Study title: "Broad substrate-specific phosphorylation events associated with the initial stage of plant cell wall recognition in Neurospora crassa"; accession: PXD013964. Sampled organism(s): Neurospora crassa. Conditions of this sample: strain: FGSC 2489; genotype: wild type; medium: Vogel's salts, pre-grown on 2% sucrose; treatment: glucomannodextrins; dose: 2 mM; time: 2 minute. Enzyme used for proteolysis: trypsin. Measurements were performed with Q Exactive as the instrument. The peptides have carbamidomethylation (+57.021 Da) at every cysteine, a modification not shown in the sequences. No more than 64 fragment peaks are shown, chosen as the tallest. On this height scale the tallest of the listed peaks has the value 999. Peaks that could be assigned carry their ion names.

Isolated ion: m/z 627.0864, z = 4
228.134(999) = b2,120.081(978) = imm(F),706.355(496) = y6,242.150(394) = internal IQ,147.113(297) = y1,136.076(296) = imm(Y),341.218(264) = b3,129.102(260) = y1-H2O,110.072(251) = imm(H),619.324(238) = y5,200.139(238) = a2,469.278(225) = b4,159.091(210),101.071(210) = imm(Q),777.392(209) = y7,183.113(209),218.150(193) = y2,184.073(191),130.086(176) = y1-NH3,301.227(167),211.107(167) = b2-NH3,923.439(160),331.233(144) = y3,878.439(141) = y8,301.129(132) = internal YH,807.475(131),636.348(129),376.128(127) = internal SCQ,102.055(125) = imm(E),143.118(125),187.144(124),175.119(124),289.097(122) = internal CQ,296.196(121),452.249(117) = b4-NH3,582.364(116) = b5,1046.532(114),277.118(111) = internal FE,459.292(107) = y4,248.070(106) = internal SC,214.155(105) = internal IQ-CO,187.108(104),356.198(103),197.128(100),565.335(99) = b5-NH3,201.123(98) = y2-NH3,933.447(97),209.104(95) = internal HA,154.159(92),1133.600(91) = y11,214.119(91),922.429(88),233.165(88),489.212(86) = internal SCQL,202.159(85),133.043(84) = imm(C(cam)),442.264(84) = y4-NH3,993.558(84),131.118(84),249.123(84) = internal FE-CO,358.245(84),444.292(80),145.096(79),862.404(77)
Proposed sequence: LNIQIFETIYHAALTASCQLAK, probability 99%
Calculated mass: 2504.3097 Da; Precursor error: +2.7 ppm; Matched intensity: 72%; Cleavages seen: 13 of 21; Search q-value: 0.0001; Protein: Ribonucleoside-diphosphate reductase large chain (rnr-1, Q9UW15); Organism: Neurospora crassa; Measured neutral mass: 2504.316 Da; Residues the ladder does not order: L1-N2, F6-H11, A12-L14